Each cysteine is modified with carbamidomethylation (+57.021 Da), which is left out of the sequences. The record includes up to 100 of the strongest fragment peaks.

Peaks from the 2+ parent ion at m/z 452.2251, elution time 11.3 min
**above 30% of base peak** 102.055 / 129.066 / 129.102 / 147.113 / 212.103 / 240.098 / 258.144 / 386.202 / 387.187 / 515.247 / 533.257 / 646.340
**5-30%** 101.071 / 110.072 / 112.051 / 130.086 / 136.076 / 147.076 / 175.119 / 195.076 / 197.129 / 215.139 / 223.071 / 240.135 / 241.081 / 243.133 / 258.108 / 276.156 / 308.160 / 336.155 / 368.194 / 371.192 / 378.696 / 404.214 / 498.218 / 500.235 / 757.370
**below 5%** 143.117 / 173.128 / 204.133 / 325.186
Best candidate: EQLEQEK [85%]
PTMs: none
Monoisotopic mass: 902.4345 Da
Matched intensity: 67%
Neutral mass: 902.436 Da
Residues whose order the peaks leave open: E1-Q2
Fragment matches: 101.071 [Q immonium]; 102.055 [a1]; 129.102 [y1-H2O]; 130.086 [y1-NH3]; 147.113 [y1]; 215.139 [int. LE-CO]; 240.098 [b2-H2O]; 241.081 [b2-NH3]; 243.133 [int. LE]; 258.108 [b2]; 258.144 [y2-H2O]; 276.156 [y2]; 371.192 [b3]; 378.696 [y6-H2O²⁺]; 386.202 [y3-H2O]; 387.187 [y3-NH3]; 404.214 [y3]; 500.235 [b4]; 515.247 [y4-H2O]; 533.257 [y4]; 646.340 [y5]; 757.370 [y6-NH3]

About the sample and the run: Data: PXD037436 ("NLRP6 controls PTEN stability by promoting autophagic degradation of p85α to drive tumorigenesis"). The sample comes from Homo sapiens. The study examines how NLRP6 regulates PTEN stability through autophagic degradation of p85α. NLRP6-neighbouring proteins were identified by APEX2 proximity labelling with streptavidin enrichment. Ubiquitination of p85α was detected by anti-Flag immunoprecipitation of Flag-tagged p85α followed by GeLC-MS/MS. The single run provided is the p85α ubiquitination analysis. Recorded for this sample: treatment: Flag-p85α plasmid transfection; extract: anti-Flag immunoprecipitation, SDS-PAGE in-gel digest. Enzyme used for proteolysis: trypsin. These are HCD spectra acquired on Q Exactive.